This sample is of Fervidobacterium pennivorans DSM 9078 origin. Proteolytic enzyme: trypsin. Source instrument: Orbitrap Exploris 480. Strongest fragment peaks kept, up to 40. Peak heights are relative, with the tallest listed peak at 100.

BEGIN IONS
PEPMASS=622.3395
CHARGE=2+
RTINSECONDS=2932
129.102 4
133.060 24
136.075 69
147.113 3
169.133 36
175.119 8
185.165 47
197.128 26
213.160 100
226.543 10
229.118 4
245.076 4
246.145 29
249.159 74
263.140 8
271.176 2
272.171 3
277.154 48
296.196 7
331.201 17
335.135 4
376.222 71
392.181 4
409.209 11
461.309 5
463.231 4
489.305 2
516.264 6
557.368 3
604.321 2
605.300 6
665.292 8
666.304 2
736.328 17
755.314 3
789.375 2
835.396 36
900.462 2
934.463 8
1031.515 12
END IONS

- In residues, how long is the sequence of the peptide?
  It has 12 residues.

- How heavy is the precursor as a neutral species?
  It comes to 1242.664 Da, via (m/z − 1.00728) × 2.

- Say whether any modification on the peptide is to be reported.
  The answer is no.

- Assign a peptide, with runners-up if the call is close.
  {"VLPVVASDNMAK": "99%"}

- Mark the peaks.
  147.113 y1 | 463.231 y4 | 665.292 y6 | 736.328 y7 | 835.396 y8 | 934.463 y9 | 1031.515 y10 | 516.264 y10^2 | 213.160 b2 | 129.102 y1-H2O | 185.165 a2 | 296.196 internal PVV

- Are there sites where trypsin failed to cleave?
  None were missed.

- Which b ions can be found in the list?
  b2.

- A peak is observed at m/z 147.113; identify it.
  m/z 147.113 is identified as y1, representing the last residue (K), charge 1+.